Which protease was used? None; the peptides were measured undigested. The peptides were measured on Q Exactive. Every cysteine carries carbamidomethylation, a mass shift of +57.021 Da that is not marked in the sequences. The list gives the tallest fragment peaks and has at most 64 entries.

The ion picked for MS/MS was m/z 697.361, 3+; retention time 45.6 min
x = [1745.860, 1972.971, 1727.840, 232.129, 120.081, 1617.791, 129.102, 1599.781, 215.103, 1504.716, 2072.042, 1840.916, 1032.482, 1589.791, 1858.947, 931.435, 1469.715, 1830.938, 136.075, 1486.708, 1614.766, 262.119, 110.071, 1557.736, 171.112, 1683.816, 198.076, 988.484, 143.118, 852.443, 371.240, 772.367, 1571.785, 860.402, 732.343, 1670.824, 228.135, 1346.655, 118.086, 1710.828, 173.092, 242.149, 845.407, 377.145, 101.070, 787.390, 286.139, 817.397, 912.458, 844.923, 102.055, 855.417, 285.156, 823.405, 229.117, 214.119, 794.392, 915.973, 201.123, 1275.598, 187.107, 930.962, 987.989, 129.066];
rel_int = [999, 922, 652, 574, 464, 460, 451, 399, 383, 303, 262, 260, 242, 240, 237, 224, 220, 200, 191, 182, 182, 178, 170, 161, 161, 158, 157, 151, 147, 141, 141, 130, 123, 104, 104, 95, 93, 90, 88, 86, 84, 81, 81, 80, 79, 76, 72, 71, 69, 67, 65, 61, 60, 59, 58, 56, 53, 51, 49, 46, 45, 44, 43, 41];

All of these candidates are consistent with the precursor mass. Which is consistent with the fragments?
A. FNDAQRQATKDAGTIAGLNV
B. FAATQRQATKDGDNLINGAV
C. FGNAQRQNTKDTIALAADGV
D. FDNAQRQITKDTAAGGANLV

Answer: A
The matched b and y ions number 16 for A, 5 for B, 2 for C and 7 for D.

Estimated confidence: 99%
Matched peaks:
101.070: immonium Q
118.086: y1
120.081: immonium F
129.066: internal AG
143.118: internal GL-CO
171.112: internal GL
173.092: internal AT
214.119: y2-H2O
215.103: y2-NH3
228.135: internal LN
232.129: y2
242.149: internal IAG
262.119: b2
285.156: internal GLN
377.145: b3
732.343: b6
844.923: b16^2+
860.402: b7
931.435: b8
1032.482: b9
1275.598: b11
1346.655: b12
1486.708: b14-H2O
1504.716: b14
1599.781: b15-H2O
1617.791: b15
1670.824: b16-H2O
1727.840: b17-H2O
1745.860: b17
1830.938: a18
1840.916: b18-H2O
1858.947: b18
1972.971: b19